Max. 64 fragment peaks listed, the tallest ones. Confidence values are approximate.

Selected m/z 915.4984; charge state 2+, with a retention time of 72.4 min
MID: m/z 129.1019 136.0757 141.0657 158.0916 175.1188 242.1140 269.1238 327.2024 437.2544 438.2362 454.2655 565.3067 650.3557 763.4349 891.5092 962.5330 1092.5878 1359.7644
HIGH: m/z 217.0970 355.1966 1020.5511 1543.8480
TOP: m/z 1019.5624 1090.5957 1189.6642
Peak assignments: 175.1188 [y_1]; 437.2544 [y_3]; 650.3557 [y_6]; 763.4349 [y_7]; 891.5092 [y_8]; 962.5330 [y_9]; 1019.5624 [y_10]; 1090.5957 [y_11]; 1189.6642 [y_12]; 1359.7644 [y_14]; 1543.8480 [y_16]; 158.0916 [y_1-NH3]; 141.0657 [b_2-H2O]; 269.1238 [b_3-H2O]; 242.1140 [internal PSG]; 327.2024 [internal LGGV]; 355.1966 [internal PSGL]; 454.2655 [internal PSGLV]; 136.0757 [imm(Y)]
Proposed peptide: GTQPSGLVAGAQLGGVYVR (99%)
Formula: C80H132N24O25; Calculated mass: 1828.9795 Da; Precursor mass error: +1.5 ppm; Explained intensity: 82%; Bond coverage: 11 of 18; Precursor neutral mass: 1828.982 Da

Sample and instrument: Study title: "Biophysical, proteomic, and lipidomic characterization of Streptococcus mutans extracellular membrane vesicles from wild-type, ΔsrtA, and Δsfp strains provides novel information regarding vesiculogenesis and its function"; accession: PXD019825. The sample originates from Streptococcus mutans serotype C. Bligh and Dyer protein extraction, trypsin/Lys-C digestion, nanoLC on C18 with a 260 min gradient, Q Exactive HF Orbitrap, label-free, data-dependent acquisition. Experimental condition: material: cytoplasmic membrane; medium: Terleckyj defined medium; genotype: srtA deletion. Enzyme: trypsin. The peptides were measured on Q Exactive HF.